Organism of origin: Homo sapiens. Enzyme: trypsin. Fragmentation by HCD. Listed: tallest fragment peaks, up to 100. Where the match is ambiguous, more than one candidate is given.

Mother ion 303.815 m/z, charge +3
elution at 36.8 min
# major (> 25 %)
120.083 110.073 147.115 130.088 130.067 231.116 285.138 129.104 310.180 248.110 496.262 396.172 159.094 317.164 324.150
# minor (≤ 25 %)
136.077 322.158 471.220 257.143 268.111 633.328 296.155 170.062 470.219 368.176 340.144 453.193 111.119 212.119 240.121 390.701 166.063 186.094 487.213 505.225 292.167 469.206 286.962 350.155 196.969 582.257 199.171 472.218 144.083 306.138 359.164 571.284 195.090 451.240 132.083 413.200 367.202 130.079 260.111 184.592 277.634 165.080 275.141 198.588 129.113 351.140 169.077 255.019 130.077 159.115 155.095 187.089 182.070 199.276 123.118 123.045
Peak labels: imm. H (110.073); imm. F (120.083); y1-H2O (129.104); y1-NH3 (130.088); imm. Y (136.077); y1 (147.115); imm. W (159.094); b3-H2O²⁺ (198.588); y3-NH3²⁺ (240.121); FH-CO internal (257.143); FH internal (285.138); y2-H2O (292.167); HW-CO internal (296.155); y2 (310.180); y4²⁺ (317.164); WY-CO internal (322.158); HW internal (324.150); WY internal (350.155); y5²⁺ (390.701); b3-H2O (396.172); FHW internal (471.220); HWY internal (487.213); y3 (496.262); b4-H2O (582.257); y4 (633.328)
Best candidate: Q[Deamidated]FHWYK
Confidence in the match: near certain, 99%
PTMs: deamidation on Q1
Molecular formula: C46H56N10O10
Theoretical neutral mass: 908.4181 Da
Explained intensity: 67%
Protein: Integrin beta-8 (ITGB8, P26012)
Protein positions: 347-352
Species: Homo sapiens
Measured neutral mass: 908.423 Da
Order taken from the database: none